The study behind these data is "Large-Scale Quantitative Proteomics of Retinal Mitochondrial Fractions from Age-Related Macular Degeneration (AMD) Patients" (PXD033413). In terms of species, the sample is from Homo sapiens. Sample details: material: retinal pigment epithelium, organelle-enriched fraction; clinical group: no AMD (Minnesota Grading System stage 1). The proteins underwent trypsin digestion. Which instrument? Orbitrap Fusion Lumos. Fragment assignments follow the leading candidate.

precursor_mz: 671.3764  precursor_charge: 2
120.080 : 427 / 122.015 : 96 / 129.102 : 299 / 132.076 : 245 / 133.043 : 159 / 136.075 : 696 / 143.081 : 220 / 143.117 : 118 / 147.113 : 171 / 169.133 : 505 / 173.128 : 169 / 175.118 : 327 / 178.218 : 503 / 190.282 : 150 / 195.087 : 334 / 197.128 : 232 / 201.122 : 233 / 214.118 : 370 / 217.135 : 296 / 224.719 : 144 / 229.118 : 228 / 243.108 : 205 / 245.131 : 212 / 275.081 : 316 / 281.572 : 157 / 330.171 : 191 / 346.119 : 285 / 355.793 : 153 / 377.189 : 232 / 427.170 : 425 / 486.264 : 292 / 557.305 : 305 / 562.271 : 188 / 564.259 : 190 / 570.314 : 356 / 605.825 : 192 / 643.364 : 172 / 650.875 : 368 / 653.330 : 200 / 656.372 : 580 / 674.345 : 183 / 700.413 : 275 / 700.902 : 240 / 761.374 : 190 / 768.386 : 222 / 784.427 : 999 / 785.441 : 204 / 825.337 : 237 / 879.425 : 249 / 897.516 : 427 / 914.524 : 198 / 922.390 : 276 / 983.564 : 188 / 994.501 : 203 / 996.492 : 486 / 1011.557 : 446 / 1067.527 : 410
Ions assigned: 785.441 (y7+) | 486.264 (b4+) | 557.305 (b5+) | 656.372 (b6+) | 784.427 (b7+) | 897.516 (b8+) | 1011.557 (b9+) | 570.314 (b10++) | 605.825 (b11++) | 983.564 (a9+)
Proposed peptides: {"RTVEAVQLNQAL": "high, 99%"}
Chemical formula: C57H100N18O19; Precursor mass error: -2.2 ppm; Intensity explained: 24%; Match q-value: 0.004; Protein: Short-chain dehydrogenase/reductase 3 (DHRS3, O75911); Precursor neutral mass: 1340.738 Da; Specificity: one end was not made by the enzyme